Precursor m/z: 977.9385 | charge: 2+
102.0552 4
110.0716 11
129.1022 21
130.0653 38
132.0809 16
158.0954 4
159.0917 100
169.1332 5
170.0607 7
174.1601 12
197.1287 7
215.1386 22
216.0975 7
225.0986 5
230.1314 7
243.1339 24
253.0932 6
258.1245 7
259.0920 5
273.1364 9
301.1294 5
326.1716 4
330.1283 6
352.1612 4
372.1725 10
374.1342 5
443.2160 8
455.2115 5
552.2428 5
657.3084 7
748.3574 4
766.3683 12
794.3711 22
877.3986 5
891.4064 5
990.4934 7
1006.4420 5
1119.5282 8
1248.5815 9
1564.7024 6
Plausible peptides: {"IEEAVDHPVEETTNWAD": "99%"}
Modified residues: none
Molecular formula: C84H123N21O33
Monoisotopic mass: 1953.8592 Da
Cleavages seen: 10 of 16
Precursor neutral mass: 1953.862 Da
Peptide ends: one end was not made by the enzyme
Order not shown by the fragments: I1-E2, V5-D6, T12-N14, W15-D17
Identified fragments:
102.0552 4 E immonium
110.0716 11 H immonium
129.1022 21 ?
130.0653 38 ?
132.0809 16 ?
158.0954 4 ?
159.0917 100 W immonium
169.1332 5 internal-PV-CO
170.0607 7 ?
174.1601 12 ?
197.1287 7 internal-PV
215.1386 22 a2
216.0975 7 internal-TN
225.0986 5 internal-DH-CO
230.1314 7 ?
243.1339 24 b2
253.0932 6 internal-DH
258.1245 7 internal-WA
259.0920 5 internal-EE
273.1364 9 internal-NW-CO
301.1294 5 internal-NW
326.1716 4 internal-PVE
330.1283 6 internal-EEA
352.1612 4 internal-VDH
372.1725 10 b3
374.1342 5 ?
443.2160 8 b4
455.2115 5 internal-PVEE
552.2428 5 ?
657.3084 7 b6
748.3574 4 ?
766.3683 12 a7
794.3711 22 b7
877.3986 5 ?
891.4064 5 b8
990.4934 7 b9
1006.4420 5 ?
1119.5282 8 b10
1248.5815 9 b11
1564.7024 6 b14

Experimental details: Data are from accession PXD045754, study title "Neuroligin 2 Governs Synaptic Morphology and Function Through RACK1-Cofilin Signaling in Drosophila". The sample comes from Drosophila melanogaster. The sample: extract: affinity pull-down. The proteins underwent trypsin digestion. Instrument: Q Exactive, HCD.